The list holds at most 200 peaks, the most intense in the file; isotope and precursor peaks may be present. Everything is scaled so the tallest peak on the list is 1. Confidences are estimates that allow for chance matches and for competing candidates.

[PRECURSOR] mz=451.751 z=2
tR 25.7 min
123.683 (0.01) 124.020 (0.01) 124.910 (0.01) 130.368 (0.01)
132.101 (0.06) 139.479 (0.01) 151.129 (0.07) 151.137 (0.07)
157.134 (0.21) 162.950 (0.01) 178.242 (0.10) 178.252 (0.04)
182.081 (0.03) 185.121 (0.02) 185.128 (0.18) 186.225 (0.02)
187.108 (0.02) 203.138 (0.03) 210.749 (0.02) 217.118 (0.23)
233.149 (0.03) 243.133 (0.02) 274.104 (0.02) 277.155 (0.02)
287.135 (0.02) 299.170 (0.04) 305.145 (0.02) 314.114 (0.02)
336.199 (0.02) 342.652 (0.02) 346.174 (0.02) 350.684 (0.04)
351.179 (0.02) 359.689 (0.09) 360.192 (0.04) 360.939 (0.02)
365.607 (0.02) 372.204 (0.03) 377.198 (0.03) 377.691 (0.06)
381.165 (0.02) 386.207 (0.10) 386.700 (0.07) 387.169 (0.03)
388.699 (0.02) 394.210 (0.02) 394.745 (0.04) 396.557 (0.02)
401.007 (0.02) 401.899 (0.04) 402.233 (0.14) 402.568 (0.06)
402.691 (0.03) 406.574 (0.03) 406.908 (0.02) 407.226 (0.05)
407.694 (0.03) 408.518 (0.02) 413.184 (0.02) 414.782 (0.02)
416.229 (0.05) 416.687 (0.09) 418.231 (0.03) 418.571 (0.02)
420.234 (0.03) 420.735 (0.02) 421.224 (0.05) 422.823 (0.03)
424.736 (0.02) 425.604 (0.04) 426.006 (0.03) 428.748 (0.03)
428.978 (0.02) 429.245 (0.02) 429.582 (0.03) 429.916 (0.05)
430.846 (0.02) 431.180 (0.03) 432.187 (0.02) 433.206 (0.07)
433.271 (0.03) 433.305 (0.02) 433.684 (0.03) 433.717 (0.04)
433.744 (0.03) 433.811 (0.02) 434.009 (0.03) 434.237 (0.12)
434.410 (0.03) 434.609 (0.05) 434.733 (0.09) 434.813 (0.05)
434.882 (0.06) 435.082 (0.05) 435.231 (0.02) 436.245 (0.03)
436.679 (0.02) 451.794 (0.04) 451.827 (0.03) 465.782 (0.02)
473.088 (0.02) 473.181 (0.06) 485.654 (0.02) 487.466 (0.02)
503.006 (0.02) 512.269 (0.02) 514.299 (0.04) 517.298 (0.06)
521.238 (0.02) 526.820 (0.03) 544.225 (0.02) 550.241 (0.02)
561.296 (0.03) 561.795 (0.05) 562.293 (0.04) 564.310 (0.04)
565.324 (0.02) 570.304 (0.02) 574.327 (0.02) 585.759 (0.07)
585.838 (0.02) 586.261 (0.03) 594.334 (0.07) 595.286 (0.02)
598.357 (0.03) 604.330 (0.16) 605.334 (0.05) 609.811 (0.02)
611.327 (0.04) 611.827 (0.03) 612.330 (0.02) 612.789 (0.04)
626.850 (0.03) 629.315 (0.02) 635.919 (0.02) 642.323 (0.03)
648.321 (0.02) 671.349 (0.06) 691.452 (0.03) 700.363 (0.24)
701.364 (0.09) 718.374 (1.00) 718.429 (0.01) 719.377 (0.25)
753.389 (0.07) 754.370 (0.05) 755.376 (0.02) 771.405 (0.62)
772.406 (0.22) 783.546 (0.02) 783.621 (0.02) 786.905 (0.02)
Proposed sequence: ALNSKDAAL
Match probability: 0.99
Species: Homo sapiens
Observed mass: 901.487 Da
Ion assignments: y7+ = 718.374 | b8+ = 771.405 | y7+ isotope = 719.377 | b7+ = 700.363 | b8+ isotope = 772.406 | a2+ = 157.134 | b2+ = 185.128 | y6+ = 604.330 | b4+ = 386.207 | y7++ = 359.689 | b7+ isotope = 701.364 | b8-H2O+ = 753.389 | y1+ = 132.101 | b8-NH3++ = 377.691 | y5+ = 517.298 | y6+ isotope = 605.334 | y8-H2O++ = 407.226 | y8++ = 416.229 | b8-NH3+ = 754.370 | b3+ = 299.170 | b5+ = 514.299 | y7++ isotope = 360.192 | b7++ = 350.684 | b8-H2O++ = 377.198 | y2+ = 203.138 | b8-NH3+ isotope = 755.376 | b6+ = 629.315 | y7-NH3++ = 351.179

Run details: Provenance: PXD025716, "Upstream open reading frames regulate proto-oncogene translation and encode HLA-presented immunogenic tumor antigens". The sample was obtained from Homo sapiens. The samples were not digested with a protease. Ions fragmented via CID.